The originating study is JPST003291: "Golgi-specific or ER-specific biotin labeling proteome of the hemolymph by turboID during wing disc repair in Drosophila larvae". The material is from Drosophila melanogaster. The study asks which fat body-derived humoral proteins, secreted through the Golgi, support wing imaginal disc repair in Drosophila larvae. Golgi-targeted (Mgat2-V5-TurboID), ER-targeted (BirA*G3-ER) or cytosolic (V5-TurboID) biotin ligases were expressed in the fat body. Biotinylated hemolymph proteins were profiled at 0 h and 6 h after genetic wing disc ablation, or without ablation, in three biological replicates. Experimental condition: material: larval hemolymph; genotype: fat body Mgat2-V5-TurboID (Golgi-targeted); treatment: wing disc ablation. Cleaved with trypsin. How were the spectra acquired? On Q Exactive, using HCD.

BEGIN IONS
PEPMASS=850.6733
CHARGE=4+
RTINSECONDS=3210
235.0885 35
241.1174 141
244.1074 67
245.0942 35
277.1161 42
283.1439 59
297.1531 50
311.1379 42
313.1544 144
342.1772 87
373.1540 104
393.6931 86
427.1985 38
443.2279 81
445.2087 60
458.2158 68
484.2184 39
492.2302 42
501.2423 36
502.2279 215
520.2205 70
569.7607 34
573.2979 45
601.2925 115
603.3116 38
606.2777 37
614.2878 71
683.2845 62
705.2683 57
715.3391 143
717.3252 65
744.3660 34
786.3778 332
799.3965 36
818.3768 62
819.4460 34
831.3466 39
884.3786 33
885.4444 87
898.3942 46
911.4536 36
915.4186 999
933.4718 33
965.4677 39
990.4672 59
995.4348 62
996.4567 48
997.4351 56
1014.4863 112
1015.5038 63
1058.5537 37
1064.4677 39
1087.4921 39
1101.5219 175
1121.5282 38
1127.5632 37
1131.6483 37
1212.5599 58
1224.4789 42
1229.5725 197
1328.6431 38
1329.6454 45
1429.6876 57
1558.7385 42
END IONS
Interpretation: [Delta:H(2)C(2)]-VDFGGVNAVDSSAQLLSGVQTVQSVPTSEYYR
Posterior probability: 90%
Modifications: an acetaldehyde adduct on the N-terminus
Monoisotopic mass: 3398.6630 Da
Error: +0.3 ppm
Intensity explained: 63%
Backbone bonds with an ion: 17 of 31
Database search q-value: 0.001
Fragment ions: {"b(2)": 241.1174, "int. GVNA": 342.1772, "b(4)-H2O": 427.1985, "b(4)": 445.2087, "y(7)++": 458.2158, "b(5)-H2O": 484.2184, "y(3)": 501.2423, "b(5)": 502.2279, "a(6)": 573.2979, "b(6)": 601.2925, "y(10)-H2O++": 606.2777, "b(7)": 715.3391, "y(5)": 717.3252, "b(8)": 786.3778, "y(6)": 818.3768, "b(9)": 885.4444, "y(7)-NH3": 898.3942, "y(7)": 915.4186, "y(8)": 1014.4863, "b(11)": 1087.4921, "y(9)": 1101.5219, "y(10)-NH3": 1212.5599, "y(10)": 1229.5725, "y(11)": 1328.6431, "y(11) 13C": 1329.6454, "y(12)": 1429.6876}